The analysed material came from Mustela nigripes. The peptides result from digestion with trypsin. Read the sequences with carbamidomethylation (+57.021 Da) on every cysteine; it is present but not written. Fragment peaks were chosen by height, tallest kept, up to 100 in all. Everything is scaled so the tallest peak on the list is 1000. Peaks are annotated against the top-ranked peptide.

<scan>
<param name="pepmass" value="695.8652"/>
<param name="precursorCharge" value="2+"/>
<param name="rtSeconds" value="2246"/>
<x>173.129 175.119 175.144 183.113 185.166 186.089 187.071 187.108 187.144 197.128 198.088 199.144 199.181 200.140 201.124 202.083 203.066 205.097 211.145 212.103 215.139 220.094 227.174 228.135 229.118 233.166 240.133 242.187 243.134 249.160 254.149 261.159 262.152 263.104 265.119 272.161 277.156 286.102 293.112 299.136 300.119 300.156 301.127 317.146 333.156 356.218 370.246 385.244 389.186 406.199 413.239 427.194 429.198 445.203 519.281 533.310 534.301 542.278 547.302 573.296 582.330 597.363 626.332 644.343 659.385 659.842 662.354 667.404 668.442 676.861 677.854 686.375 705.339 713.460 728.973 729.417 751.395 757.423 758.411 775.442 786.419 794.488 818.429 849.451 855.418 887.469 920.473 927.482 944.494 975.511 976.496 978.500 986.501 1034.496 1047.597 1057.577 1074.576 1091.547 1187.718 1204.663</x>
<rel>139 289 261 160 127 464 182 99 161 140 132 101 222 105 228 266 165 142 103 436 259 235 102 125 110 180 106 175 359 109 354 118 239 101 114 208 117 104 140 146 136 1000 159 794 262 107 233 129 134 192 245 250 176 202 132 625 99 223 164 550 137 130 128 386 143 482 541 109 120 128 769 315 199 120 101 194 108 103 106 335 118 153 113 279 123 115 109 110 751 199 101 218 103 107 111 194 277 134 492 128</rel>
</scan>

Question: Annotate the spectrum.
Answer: y(2) +NS at 220.094, y(3) +P at 317.146, y(4) +Q at 445.203, y(5) +K at 573.296, y(6) +L at 686.375, y(7) +Y at 849.451, y(8) +E at 978.500, y(10) +IL at 1204.663, b(2) +AD at 187.071, b(3) +I at 300.156, b(4) +L at 413.239, b(5) +E at 542.278, b(6) +Y at 705.339, b(7) +L at 818.429, b(9) +KQ at 1074.576, y(2)-H2O at 202.083, y(2)-NH3 at 203.066, y(3)-H2O at 299.136, y(3)-NH3 at 300.119, y(4)-H2O at 427.194, b(9)-NH3 at 1057.577, a(3) at 272.161, a(4) at 385.244, int. ILE at 356.218, int. LKQ at 370.246, int. LEY at 406.199, int. ILEY at 519.281, int. YLKQ at 533.310

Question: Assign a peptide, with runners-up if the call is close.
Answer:
1. ADILEYLKQPNS (99%)